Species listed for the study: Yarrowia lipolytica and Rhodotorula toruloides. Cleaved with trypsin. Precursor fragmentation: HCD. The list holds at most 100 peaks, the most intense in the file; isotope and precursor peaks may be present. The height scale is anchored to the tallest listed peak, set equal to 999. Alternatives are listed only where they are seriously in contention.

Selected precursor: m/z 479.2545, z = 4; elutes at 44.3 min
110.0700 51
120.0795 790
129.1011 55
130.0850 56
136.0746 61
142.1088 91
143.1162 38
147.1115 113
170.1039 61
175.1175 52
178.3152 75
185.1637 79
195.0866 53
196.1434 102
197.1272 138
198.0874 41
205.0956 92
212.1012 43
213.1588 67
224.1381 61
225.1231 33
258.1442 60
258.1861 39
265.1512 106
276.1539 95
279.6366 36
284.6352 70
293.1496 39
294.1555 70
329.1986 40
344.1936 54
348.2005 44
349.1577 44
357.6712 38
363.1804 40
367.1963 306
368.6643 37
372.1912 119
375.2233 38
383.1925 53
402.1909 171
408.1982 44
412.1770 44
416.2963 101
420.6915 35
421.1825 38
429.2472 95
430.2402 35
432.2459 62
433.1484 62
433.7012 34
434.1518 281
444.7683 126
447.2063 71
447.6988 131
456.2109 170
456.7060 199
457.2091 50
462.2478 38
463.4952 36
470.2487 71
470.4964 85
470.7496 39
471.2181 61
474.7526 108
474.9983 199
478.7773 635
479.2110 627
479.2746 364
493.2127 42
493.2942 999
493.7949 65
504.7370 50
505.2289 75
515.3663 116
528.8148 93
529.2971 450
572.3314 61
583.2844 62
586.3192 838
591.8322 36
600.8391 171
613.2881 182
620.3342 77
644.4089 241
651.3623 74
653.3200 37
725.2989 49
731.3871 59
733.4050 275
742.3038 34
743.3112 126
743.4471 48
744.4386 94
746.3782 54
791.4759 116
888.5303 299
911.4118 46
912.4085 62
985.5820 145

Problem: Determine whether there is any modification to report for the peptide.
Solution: No modifications to list.

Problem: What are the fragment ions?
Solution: 147.1115 = y_1, 416.2963 = y_3, 515.3663 = y_4, 258.1861 = y_4^2, 644.4089 = y_5, 791.4759 = y_6, 888.5303 = y_7, 444.7683 = y_7^2, 985.5820 = y_8, 493.2942 = y_8^2, 329.1986 = y_8^3, 528.8148 = y_9^2, 572.3314 = y_10^2, 600.8391 = y_11^2, 651.3623 = y_12^2, 402.1909 = b_3, 613.2881 = b_5, 357.6712 = b_6^2, 129.1011 = y_1-18, 130.0850 = y_1-17, 591.8322 = y_11-18^2, 349.1577 = b_6-17^2, 420.6915 = b_8-18^2, 421.1825 = b_8-17^2, 911.4118 = b_9-18, 456.2109 = b_9-18^2, 456.7060 = b_9-17^2, 504.7370 = b_10-18^2, 505.2289 = b_10-17^2, 474.7526 = parent-18^4, 474.9983 = parent-17^4, 185.1637 = VL-28 internal, 212.1012 = NP internal, 213.1588 = VL internal, 586.3192 = PFEVL internal, 120.0795 = immonium F, 457.2091 = b_9-17^2+i, 493.7949 = y_8^2+i

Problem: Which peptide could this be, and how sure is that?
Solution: MRNPNTGSAPPFEVLRK
Conf.: 99%
Alternative assignments: n/a

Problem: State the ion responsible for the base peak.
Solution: m/z 493.2942 is assigned as y_8^2, that is, the last 8 residues (PPFEVLRK), charge 2+.

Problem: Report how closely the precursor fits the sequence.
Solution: Computed m/z 479.2558, giving -2.7 ppm error.